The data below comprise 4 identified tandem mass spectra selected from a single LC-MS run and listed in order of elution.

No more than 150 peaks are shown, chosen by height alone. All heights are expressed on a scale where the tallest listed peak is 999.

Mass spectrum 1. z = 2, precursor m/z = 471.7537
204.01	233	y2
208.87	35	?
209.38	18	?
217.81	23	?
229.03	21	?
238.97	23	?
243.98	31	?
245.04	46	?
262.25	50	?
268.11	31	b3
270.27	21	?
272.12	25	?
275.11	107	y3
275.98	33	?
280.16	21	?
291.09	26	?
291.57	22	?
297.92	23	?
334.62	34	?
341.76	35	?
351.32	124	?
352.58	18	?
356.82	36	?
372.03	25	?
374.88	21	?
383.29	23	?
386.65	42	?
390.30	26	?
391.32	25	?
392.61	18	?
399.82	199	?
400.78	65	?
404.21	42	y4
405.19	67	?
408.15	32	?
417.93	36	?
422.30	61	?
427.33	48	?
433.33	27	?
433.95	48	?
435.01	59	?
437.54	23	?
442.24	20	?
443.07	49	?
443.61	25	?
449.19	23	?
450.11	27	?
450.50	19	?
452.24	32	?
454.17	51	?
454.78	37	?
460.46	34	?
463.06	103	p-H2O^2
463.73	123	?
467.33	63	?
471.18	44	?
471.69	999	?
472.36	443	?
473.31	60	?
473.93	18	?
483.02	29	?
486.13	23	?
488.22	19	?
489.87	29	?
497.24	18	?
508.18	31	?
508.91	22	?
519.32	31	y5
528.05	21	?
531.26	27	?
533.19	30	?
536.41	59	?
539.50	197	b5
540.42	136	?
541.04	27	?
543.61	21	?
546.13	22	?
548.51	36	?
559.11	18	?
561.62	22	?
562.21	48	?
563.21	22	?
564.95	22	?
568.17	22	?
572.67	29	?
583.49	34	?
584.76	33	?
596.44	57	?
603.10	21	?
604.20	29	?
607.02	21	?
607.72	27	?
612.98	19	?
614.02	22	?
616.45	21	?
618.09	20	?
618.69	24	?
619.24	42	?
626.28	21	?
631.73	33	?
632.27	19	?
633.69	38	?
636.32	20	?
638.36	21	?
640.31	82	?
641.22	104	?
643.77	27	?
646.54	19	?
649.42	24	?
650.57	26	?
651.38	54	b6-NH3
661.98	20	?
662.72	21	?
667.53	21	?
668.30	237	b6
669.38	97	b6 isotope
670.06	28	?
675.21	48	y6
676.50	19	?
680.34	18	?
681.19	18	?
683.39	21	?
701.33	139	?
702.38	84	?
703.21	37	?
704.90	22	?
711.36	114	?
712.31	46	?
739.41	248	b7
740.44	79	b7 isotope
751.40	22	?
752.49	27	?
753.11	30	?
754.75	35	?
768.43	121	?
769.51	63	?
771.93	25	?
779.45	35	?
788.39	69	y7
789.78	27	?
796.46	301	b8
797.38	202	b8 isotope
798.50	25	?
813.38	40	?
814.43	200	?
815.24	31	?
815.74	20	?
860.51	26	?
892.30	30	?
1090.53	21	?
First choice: GPIRDEAGK
Match probability: 0.99
Error: -0.2 ppm
Bonds covered: 7 of 8
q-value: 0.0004

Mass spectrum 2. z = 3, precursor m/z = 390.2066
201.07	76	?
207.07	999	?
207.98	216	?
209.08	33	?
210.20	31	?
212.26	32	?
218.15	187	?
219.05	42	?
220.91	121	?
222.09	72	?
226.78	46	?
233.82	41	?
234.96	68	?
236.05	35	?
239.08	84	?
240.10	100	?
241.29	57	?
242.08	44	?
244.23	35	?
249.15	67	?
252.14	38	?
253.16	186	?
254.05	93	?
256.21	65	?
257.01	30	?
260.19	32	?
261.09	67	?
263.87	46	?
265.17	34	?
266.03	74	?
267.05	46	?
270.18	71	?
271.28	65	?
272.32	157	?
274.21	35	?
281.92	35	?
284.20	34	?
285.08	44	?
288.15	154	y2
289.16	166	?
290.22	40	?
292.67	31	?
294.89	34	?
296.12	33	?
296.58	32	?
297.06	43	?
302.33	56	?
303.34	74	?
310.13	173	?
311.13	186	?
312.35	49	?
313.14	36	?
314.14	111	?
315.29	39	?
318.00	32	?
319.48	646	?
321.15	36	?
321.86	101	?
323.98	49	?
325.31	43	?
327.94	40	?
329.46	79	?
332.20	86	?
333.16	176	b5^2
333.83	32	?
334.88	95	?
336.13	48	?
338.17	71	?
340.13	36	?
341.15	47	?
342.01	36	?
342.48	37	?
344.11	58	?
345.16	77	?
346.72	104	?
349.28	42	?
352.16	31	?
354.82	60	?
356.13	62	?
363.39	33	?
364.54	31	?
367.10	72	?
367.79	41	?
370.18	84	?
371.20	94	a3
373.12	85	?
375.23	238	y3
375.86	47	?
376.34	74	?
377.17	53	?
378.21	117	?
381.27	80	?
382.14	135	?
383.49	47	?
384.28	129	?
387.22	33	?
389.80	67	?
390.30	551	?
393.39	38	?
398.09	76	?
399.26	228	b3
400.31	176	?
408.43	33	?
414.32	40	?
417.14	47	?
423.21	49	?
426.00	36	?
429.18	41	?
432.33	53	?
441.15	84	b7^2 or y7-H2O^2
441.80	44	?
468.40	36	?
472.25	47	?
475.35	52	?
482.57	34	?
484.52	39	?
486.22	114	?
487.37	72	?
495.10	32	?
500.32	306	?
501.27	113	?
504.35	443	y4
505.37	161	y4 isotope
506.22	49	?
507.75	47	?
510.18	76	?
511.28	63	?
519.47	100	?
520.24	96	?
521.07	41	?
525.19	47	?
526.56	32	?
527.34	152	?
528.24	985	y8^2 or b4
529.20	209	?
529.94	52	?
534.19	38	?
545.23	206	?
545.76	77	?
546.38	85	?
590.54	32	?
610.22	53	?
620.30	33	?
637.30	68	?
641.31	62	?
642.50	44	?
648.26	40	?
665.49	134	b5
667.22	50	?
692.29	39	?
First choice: IREEHESLR
Match probability: 0.98
Error: -1.4 ppm
Bonds covered: 4 of 8
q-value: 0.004

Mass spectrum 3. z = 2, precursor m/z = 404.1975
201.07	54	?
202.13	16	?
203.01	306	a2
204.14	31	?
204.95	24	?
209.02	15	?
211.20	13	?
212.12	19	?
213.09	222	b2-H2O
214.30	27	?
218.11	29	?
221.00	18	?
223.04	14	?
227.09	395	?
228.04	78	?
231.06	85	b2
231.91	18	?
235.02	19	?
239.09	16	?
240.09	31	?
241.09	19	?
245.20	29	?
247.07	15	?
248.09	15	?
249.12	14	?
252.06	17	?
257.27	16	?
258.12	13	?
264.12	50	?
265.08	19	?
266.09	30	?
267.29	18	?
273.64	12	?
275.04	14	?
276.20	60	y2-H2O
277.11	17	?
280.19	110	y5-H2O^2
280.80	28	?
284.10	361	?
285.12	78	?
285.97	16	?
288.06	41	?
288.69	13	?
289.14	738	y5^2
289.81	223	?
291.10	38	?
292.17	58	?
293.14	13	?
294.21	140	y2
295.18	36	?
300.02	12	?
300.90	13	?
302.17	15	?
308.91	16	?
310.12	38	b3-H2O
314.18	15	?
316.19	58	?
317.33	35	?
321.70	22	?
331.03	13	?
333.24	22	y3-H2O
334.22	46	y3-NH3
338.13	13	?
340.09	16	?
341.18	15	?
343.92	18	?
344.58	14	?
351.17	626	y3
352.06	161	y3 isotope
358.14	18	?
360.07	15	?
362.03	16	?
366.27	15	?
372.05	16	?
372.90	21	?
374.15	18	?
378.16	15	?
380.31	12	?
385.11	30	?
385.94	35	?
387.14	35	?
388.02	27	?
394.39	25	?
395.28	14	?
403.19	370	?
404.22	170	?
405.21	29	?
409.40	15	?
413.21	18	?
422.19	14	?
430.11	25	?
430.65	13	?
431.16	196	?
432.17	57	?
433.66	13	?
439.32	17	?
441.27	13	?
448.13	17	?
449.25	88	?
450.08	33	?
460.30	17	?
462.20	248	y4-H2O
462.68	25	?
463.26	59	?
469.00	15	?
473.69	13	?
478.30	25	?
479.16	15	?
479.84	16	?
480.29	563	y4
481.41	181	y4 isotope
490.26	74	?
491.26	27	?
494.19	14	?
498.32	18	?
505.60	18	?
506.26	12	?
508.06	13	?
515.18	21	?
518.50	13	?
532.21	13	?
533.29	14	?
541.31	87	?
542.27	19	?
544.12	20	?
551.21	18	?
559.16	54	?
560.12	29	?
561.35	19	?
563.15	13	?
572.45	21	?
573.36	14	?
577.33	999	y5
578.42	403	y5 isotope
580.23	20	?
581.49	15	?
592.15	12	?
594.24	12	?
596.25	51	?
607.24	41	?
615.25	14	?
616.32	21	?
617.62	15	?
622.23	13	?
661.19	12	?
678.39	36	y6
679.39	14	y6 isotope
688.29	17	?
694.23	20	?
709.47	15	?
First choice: ETPEGFK
Match probability: 0.98
Error: -0.7 ppm
Bonds covered: 5 of 6
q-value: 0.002

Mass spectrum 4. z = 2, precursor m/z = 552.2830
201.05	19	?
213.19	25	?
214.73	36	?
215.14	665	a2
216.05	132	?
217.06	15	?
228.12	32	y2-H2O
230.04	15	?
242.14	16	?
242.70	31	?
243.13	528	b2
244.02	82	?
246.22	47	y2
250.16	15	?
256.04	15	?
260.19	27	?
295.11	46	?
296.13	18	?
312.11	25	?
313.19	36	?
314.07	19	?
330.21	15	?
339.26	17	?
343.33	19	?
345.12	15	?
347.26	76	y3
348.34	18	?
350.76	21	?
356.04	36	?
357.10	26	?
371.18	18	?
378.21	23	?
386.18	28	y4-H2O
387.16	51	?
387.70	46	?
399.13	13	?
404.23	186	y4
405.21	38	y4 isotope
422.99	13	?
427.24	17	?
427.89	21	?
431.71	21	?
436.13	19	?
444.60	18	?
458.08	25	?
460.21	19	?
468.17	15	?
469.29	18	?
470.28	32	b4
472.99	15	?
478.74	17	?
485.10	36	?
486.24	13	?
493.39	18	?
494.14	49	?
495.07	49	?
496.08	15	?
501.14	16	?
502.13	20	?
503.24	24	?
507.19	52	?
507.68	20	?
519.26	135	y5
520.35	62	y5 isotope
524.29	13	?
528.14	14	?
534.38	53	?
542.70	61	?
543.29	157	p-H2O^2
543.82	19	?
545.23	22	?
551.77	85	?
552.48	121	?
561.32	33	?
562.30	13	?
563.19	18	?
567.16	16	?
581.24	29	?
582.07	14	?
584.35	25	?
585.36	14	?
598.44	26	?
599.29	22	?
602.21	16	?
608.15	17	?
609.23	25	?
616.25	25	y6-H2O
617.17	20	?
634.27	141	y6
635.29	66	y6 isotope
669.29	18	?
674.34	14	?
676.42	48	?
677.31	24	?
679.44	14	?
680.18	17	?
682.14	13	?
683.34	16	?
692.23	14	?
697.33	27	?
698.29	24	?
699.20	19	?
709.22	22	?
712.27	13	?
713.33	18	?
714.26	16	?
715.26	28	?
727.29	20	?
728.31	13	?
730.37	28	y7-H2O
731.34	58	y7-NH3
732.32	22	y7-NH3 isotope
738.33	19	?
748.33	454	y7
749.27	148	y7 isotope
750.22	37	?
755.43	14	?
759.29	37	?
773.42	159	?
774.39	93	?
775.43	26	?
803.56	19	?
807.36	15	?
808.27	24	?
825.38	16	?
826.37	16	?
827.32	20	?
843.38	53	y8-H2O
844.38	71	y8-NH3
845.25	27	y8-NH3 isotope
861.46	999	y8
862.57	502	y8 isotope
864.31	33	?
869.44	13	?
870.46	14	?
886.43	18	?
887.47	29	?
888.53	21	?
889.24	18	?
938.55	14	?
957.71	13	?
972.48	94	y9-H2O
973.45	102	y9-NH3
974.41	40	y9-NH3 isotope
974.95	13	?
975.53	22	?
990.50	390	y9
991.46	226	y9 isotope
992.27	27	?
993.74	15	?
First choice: IELNDDGTVK
Match probability: 0.99
Error: +0.8 ppm
Bonds covered: 8 of 9
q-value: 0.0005

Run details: Biological source: Arabidopsis thaliana. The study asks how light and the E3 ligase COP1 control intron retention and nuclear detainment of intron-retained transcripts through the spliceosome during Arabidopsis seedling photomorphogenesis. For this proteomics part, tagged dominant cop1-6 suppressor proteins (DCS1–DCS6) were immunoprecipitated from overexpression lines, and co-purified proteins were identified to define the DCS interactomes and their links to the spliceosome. Conditions of this sample: genotype: DCS5 overexpression (YFP tag); treatment: immunoprecipitation bait DCS5 (YFP tag). Digest: trypsin. Fragmentation by HCD; spectra measured on Orbitrap Fusion. Fragment tolerance: 0.5 m/z.